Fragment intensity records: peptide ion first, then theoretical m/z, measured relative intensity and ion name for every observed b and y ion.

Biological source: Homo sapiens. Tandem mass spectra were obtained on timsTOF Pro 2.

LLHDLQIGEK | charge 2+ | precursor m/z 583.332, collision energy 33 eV
276.16	21	y2
333.18	46	y3
364.23	55	b3
446.26	60	y4
479.26	54	b4
574.32	21	y5
592.35	42	b5
687.40	83	y6
720.40	60	b6
802.43	74	y7
833.49	37	b7
890.51	23	b8
939.49	100	y8
1019.55	27	b9
1052.57	37	y9

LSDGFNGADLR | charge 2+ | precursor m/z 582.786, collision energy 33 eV
288.20	56	y2
316.15	65	b3
373.17	26	b4
403.23	41	y3
474.27	23	y4
520.24	37	b5
531.29	52	y5
645.33	75	y6
792.40	63	y7
849.42	57	y8
964.45	100	y9
1051.48	71	y10

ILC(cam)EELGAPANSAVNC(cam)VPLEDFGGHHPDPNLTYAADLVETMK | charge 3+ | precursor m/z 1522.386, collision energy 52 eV
227.18	40	b2
387.21	58	b3
508.24	91	y4
645.29	83	b5
720.40	98	y6
758.38	100	b6
835.42	27	y7
886.43	33	b8
1255.60	24	b12

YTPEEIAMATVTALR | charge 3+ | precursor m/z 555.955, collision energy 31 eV
359.24	72	y3
460.29	100	y4
491.21	67	b4
559.36	65	y5
620.26	33	b5
660.40	54	y6
731.44	47	y7
733.34	44	b6
804.38	28	b7
862.48	60	y8
933.52	50	y9

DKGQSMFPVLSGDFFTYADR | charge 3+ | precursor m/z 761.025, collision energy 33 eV
446.21	48	b8++
495.74	71	b9++
524.25	68	y4
552.28	68	b10++
595.80	48	b11++
625.29	47	y5
646.30	91	y11++
647.28	37	b6
744.36	69	y13++
772.36	100	y6
794.35	76	b7
919.43	29	y7
990.47	17	b9
1034.46	43	y8
1091.48	48	y9
1103.56	20	b10
1178.51	15	y10
1291.60	29	y11
1362.64	54	b13

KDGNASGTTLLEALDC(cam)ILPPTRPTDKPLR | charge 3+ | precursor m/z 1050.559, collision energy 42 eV
244.13	56	b2
385.26	37	y3
415.19	20	b4
486.23	46	b5
513.35	94	y4
573.26	46	b6
639.37	65	y11++
731.33	43	b8
826.48	29	y7
832.47	100	y14++
945.46	48	b10
946.52	28	y16++
982.04	78	y17++
1046.56	5	y18++
1058.55	34	b11
1103.11	73	y19++
1159.65	80	y20++
1187.59	45	b12
1210.17	12	y21++
1258.63	15	b13
1260.70	49	y22++
1319.16	49	b25++
1332.72	49	y24++
1486.74	36	b15

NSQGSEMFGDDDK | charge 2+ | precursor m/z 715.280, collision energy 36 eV
330.14	25	b3
377.17	67	y3
387.16	79	b4
492.19	97	y4
549.22	100	y5
603.24	58	b6
696.28	78	y6
827.32	50	y7
956.37	13	y8
1043.40	41	y9
1100.42	77	y10
1315.51	48	y12